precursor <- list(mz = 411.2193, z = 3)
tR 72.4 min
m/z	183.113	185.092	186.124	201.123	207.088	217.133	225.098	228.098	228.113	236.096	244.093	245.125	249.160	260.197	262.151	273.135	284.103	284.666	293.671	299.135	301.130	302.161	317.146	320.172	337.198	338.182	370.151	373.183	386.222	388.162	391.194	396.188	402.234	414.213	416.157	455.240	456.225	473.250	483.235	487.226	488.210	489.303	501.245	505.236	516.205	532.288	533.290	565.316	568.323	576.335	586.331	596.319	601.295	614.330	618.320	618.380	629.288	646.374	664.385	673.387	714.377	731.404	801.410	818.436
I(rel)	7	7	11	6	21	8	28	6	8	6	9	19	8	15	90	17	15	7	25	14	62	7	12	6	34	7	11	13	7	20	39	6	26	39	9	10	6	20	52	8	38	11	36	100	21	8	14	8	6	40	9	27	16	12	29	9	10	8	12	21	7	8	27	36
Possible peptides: {"IYHSILNESR": "99%"}
Formula: C54H86N16O17; Monoisotopic mass: 1230.6357 Da; Backbone bonds with an ion: 6 of 9; Protein: chorismate mutase (CT2224, Q8KAD9); Position in protein: 83-92; Protein's organism: Chlorobaculum tepidum; Observed mass: 1230.636 Da
Assigned peaks:
262.151,y2
391.194,y3
505.236,y4
618.320,y5
731.404,y6
818.436,y7
414.213,b3
501.245,b4
614.330,b5
245.125,y2-NH3
373.183,y3-H2O
487.226,y4-H2O
488.210,y4-NH3
601.295,y5-NH3
714.377,y6-NH3
801.410,y7-NH3
483.235,b4-H2O
596.319,b5-H2O
249.160,a2
386.222,a3
473.250,a4
586.331,a5
183.113,int. SI-H2O
201.123,int. SI
207.088,int. HS-H2O
225.098,int. HS
244.093,int. NE
273.135,int. YH-CO
301.130,int. YH
320.172,int. HSI-H2O
338.182,int. HSI
370.151,int. YHS-H2O
388.162,int. YHS

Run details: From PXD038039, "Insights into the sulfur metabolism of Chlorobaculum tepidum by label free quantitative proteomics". The specimen is from Chlorobaculum tepidum TLS. Experimental condition: material: whole cell lysate; time: 40 hours post incubation. Enzyme: trypsin. Fragmented by HCD.